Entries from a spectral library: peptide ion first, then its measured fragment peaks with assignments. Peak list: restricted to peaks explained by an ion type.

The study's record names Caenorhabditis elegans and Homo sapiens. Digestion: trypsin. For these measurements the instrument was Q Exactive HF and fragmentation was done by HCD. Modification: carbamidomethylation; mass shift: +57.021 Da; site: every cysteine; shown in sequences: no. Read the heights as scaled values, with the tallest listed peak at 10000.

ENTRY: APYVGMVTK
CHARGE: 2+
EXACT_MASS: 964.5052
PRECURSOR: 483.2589
| m/z | RelativeIntensity | label |
| :--- | :--- | :--- |
| 70.065 | 10000 | imm(P) |
| 72.081 | 9897 | imm(V) |
| 74.060 | 790 | imm(T) |
| 84.081 | 1752 | imm(K-NH3) |
| 104.053 | 417 | imm(M) |
| 129.102 | 2722 | y1-H2O |
| 130.086 | 1372 | y1-NH3 |
| 136.076 | 3066 | imm(Y) |
| 141.102 | 3523 | a2 |
| 147.113 | 1899 | y1 |
| 169.097 | 2312 | b2 |
| 173.128 | 422 | VT-CO internal |
| 201.123 | 518 | VT internal |
| 233.129 | 2107 | PY-CO internal |
| 248.160 | 1373 | y2 |
| 261.123 | 1622 | PY internal |
| 288.136 | 535 | VGM internal |
| 320.162 | 360 | YVG internal |
| 332.160 | 543 | b3 |
| 347.228 | 470 | y3 |
| 451.201 | 428 | YVGM internal |
| 478.264 | 1833 | y4 |
| 535.287 | 2048 | y5 |
| 548.251 | 348 | PYVGM internal |
| 634.360 | 1891 | y6 |
| 797.421 | 1362 | y7 |
//
Confidence: 0.99